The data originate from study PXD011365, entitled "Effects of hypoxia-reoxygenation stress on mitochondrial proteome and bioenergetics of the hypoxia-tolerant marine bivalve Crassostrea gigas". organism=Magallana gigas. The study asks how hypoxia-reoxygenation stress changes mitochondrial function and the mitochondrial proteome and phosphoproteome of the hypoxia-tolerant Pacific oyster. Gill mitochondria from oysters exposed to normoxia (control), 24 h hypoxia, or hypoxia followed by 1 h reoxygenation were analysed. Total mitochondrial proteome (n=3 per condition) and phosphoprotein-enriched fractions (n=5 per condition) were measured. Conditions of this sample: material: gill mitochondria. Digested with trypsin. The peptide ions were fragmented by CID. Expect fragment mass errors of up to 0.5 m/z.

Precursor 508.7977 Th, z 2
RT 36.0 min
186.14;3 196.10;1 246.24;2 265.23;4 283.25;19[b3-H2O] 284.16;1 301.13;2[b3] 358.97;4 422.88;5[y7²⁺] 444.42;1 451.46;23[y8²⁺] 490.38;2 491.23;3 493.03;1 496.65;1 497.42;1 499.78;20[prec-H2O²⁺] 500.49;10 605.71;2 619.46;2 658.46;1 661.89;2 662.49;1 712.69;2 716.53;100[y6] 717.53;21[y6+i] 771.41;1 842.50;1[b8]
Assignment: DGKPLFIAR
ID confidence: 99%
Modified residues: none
Molecular formula: C47H77N13O12
Monoisotopic mass: 1015.5815 Da
Intensity explained: 81%
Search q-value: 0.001
Stretches of unproven order: P4-A8